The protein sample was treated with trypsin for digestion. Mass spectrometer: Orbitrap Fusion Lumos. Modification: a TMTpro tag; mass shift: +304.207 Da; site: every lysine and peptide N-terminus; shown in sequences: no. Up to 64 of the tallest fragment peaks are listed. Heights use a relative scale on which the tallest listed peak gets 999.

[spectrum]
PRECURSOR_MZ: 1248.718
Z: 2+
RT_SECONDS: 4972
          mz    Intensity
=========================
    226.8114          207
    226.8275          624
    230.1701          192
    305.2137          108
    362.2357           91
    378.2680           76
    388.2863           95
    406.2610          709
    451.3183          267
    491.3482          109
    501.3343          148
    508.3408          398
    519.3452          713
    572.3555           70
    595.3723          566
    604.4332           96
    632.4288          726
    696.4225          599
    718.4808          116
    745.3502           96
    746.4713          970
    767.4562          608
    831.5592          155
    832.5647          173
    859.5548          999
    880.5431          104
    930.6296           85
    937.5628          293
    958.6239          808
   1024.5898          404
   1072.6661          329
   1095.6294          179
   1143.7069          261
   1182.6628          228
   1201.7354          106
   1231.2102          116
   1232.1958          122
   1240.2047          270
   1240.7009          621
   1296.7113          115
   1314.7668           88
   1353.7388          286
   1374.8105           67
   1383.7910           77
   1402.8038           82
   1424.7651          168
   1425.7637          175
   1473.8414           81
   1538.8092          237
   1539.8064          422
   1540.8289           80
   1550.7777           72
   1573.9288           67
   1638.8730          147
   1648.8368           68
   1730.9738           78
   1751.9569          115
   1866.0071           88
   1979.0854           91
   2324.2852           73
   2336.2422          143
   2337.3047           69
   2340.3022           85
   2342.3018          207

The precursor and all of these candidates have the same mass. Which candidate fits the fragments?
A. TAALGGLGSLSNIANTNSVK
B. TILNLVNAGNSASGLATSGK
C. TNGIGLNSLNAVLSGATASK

B; TILNLVNAGNSASGLATSGK. b and y ion matches: 2 for A, 23 for B and 2 for C.

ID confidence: almost certain
Fragment annotation: 305.21 [cleaved tag], 378.27 [a1], 406.26 [b1], 451.32 [y1], 491.35 [a2], 501.33 [b2-H2O], 508.34 [y2], 519.35 [b2], 595.37 [y3], 604.43 [a3], 632.43 [b3], 696.42 [y4], 718.48 [a4], 746.47 [b4], 767.46 [y5], 831.56 [a5], 859.55 [b5], 880.54 [y6], 930.63 [a6], 937.56 [y7], 958.62 [b6], 1024.59 [y8], 1072.67 [b7], 1095.63 [y9], 1143.71 [b8], 1182.66 [y10], 1240.20 [prec-NH3^2], 1240.70 [prec-NH3^2 M+1], 1296.71 [y11], 1314.77 [b10], 1353.74 [y12], 1383.79 [b11-H2O], 1424.77 [y13], 1425.76 [y13 M+1], 1538.81 [y14], 1539.81 [y14 M+1]